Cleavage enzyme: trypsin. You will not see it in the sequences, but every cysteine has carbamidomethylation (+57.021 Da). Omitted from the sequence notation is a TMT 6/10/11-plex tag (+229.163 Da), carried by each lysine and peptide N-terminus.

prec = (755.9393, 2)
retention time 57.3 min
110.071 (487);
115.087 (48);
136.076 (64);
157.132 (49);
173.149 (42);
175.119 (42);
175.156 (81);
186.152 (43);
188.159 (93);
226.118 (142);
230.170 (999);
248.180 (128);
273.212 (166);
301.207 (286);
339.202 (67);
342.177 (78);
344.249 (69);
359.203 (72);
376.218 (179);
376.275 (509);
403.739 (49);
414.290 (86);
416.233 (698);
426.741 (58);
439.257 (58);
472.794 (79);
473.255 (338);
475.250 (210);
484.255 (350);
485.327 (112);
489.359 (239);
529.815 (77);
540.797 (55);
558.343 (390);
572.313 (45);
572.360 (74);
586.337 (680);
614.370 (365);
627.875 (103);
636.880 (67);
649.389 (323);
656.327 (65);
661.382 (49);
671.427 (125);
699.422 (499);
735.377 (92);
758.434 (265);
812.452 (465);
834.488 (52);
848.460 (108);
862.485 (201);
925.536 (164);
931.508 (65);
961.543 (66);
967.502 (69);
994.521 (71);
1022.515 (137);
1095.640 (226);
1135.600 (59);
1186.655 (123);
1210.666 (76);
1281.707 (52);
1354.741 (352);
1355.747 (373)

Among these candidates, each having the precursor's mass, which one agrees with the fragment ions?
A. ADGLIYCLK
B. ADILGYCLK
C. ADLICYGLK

A, namely ADGLIYCLK.

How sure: 99%
Peak assignments:
376.275 y1+
489.359 y2+
649.389 y3+
812.452 y4+
925.536 y5+
1095.640 y7+
1210.666 y8+
301.207 b1+
416.233 b2+
473.255 b3+
586.337 b4+
699.422 b5+
862.485 b6+
1022.515 b7+
1135.600 b8+
273.212 a1+
558.343 a4+
671.427 a5+
834.488 a6+
994.521 a7+
136.076 Imm-Y
230.170 intact tag
Probably co-isolated: AIAEHTDLPQILYNVPSR, charge 3, m/z 756.08; its peaks: y1+ 175.119, y3+ 359.203, b2+ 414.290, b3+ 485.327, y5+ 572.313, b4+ 614.370, y6+ 735.377, y7+ 848.460, y8+ 961.543, b7+ 967.502, y10+ 1186.655